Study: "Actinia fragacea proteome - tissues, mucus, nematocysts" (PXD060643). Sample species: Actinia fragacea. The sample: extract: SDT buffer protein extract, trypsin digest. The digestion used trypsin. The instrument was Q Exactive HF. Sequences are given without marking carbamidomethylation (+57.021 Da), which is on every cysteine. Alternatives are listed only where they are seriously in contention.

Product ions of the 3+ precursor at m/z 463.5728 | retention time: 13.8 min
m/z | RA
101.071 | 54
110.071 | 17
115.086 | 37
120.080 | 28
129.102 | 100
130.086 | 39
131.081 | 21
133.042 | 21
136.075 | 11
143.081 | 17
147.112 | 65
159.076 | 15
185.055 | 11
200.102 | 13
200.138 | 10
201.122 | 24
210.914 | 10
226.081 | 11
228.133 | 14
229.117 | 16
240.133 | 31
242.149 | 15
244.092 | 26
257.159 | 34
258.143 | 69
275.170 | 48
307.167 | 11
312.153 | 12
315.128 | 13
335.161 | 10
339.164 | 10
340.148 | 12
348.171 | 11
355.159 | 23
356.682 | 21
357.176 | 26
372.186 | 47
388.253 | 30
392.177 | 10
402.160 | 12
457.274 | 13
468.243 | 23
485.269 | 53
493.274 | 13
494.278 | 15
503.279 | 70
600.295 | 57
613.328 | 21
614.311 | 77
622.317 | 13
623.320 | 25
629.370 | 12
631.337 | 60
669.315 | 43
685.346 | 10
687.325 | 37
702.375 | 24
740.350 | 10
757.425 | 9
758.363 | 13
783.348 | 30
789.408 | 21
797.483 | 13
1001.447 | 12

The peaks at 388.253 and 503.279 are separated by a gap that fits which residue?
Taking the difference yields 115.026, in agreement with aspartate (D), residue mass 115.027.

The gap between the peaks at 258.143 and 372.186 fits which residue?
A difference of 114.043 is observed; it matches asparagine (N), residue mass 114.043.

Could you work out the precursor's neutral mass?
With 1.00728 as the proton mass, (m/z − 1.00728) × 3 = 1387.697 Da.

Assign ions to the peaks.
147.11 y1 +K; 275.17 y2 +Q; 388.25 y3 +I; 503.28 y4 +D; 631.34 y5 +Q; 702.38 y6 +A; 789.41 y7 +S; 258.14 b2 +KE; 372.19 b3 +N; 485.27 b4 +L; 600.30 b5 +D; 687.33 b6 +S; 758.36 b7 +A; 1001.45 b9 +QD; 129.10 y1-H2O; 130.09 y1-NH3; 257.16 y2-H2O; 613.33 y5-H2O; 614.31 y5-NH3; 307.17 y5-H2O(2+); 685.35 y6-NH3; 240.13 b2-H2O; 355.16 b3-NH3; 468.24 b4-NH3; 669.32 b6-H2O; 335.16 b6-H2O(2+); 740.35 b7-H2O; 457.27 a4; 131.08 SA-CO internal; 159.08 SA internal; 200.10 AQ internal; 200.14 NL-CO internal; 201.12 LD-CO internal; 226.08 EN-H2O internal; 228.13 NL internal; 229.12 LD internal; 242.15 IQ internal; 244.09 EN internal; 315.13 AQD internal; 339.16 ENL-H2O internal; 357.18 ENL internal; 402.16 DSAQ internal; 101.07 Imm-Q

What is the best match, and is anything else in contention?
KENLDSAQDIQK (prob. 0.99)

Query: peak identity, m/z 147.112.
mz=147.112; ion=y1; description=the last residue (K), charge 1+